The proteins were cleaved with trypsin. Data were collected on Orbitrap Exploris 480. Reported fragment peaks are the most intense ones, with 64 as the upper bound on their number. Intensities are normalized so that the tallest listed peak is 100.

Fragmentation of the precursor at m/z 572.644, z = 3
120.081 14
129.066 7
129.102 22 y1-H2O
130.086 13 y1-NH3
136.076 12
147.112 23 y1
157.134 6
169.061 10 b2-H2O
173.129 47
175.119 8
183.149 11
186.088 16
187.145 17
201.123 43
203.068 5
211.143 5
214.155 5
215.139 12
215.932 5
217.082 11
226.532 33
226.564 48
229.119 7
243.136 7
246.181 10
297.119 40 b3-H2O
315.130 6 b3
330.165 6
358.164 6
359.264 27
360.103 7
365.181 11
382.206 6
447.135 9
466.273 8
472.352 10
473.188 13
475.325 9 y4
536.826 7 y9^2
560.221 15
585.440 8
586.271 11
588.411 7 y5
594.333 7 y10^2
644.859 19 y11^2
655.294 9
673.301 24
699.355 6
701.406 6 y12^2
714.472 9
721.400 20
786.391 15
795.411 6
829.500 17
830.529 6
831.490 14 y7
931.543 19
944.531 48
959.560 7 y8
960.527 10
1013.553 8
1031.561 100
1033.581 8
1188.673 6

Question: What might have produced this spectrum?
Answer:
1) EGQITDLQNEISKIK (confidence 99%)
Probably co-isolated: ISDDELILVK/2 at m/z 572.83, with b2 at 201.123; y2 at 246.181; y3 at 359.264; y4 at 472.352; b5 at 560.221; b6 at 673.301; y6 at 714.472; b7 at 786.391; y7 at 829.500; y8 at 944.531; y9 at 1031.561